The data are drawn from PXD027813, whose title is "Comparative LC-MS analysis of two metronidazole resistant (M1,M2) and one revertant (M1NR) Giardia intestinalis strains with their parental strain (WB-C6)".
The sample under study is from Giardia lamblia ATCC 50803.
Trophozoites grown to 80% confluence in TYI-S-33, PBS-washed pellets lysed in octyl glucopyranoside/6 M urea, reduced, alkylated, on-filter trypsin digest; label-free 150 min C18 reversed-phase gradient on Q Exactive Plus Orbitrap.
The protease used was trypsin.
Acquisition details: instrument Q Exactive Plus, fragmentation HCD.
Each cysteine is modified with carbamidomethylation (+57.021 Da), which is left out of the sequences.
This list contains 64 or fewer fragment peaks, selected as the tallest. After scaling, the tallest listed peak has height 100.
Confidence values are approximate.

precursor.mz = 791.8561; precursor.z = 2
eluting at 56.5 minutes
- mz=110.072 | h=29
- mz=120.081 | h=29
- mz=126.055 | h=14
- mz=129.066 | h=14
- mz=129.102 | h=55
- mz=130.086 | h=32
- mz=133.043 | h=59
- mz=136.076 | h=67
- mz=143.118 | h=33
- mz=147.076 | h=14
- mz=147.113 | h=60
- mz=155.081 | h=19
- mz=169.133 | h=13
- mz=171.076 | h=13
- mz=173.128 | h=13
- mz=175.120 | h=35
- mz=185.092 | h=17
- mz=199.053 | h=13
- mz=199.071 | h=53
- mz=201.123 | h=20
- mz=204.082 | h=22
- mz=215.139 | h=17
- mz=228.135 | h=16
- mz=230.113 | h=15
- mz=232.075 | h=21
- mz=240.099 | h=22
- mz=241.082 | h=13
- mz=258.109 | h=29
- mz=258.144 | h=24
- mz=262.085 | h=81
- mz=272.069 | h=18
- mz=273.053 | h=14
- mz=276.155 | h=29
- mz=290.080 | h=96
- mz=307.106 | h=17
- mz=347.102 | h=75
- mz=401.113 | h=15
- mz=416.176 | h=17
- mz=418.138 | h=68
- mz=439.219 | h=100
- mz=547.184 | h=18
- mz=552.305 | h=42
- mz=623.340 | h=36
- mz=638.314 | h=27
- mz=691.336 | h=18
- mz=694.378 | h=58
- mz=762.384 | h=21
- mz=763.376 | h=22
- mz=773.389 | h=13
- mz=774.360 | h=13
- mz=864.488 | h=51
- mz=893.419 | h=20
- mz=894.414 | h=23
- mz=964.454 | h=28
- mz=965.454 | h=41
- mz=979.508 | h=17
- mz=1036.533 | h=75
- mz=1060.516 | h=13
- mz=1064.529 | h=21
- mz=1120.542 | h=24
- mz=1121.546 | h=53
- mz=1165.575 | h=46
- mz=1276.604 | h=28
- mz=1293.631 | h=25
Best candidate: CEQEGDGIAAIYEK
Posterior probability: 50%
Could also be: CEQEGDGLAAIYEK, 50%
Leucine and isoleucine cannot be told apart here.
Observed mass: 1581.698 Da
Annotated peaks, taking the likeliest candidate:
- 147.113: y1
- 276.155: y2
- 439.219: y3
- 552.305: y4
- 623.340: y5
- 694.378: y6
- 864.488: y8
- 979.508: y9
- 1036.533: y10
- 1165.575: y11
- 1293.631: y12
- 290.080: b2
- 418.138: b3
- 547.184: b4
- 129.102: y1-H2O
- 130.086: y1-NH3
- 258.144: y2-H2O
- 1276.604: y12-NH3
- 638.314: y12-H2O++
- 272.069: b2-H2O
- 401.113: b3-NH3
- 133.043: a1
- 262.085: a2
- 230.113: internal EQ-CO
- 240.099: internal EQ-H2O
- 258.109: internal EQ
- 136.076: immonium Y